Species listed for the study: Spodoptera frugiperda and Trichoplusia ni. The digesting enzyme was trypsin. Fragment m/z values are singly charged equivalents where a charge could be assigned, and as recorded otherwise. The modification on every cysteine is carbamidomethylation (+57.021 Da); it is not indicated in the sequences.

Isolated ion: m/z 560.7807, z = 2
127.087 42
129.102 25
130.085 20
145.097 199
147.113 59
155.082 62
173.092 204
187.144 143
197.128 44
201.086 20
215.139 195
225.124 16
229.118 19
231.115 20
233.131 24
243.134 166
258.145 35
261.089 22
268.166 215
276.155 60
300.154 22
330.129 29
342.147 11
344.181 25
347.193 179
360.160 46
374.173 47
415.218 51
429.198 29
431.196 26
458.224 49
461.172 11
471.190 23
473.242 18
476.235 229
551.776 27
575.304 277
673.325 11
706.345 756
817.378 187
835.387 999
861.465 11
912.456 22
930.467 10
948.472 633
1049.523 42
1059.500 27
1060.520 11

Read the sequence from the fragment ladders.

The 2+ precursor at m/z 560.7807 corresponds to a neutral mass of 1119.547 Da.

y series read C-terminus first; origin at water plus a proton (19.018):
y1 147.113: +128.095 = K
y2 276.155: +129.042 = E
y3 347.193: +71.038 = A
y4 476.235: +129.042 = E
y5 575.304: +99.069 = V
y6 706.345: +131.041 = M
y7 835.387: +129.042 = E
y8 948.472: +113.085 = L/I
y9 1049.523: +101.051 = T
From the last y ion to the intact peptide (MH+): 71.03 = A

Series: b; read from: N-terminus; start: a proton (1.007):
b2 173.092: +172.085 = a gap consistent with A + T
b4 415.218: +242.126 = a gap consistent with E + L/I, or K + N

It matches ATLEMVEAEK, which is 1119.548 Da by calculation. Telling L from I takes more than these masses.

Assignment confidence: 0.99
Peak identities:
mz,ion
835.387,y7
706.345,y6
948.472,y8
575.304,y5
476.235,y4
268.166,b3-H2O
173.092,b2
145.097,a2
215.139,int TL
817.378,y7-H2O
347.193,y3
243.134,int LE
187.144,int TL-CO
155.082,b2-H2O
276.155,y2
147.113,y1
415.218,b4
458.224,y4-H2O
374.173,int LEM
360.160,int EMV
197.128,int TL-H2O
1049.523,y9
258.145,y2-H2O
429.198,int VEAE
330.129,int EAE
551.776,prec-H2O²⁺
431.196,int MVEA
129.102,y1-H2O
344.181,int TLE
300.154,int VEA
261.089,int EM
201.086,int EA
130.085,y1-NH3
231.115,int MV
229.118,int VE
473.242,int LEMV
225.124,int LE-H2O
342.147,int EMV-H2O
930.467,y8-H2O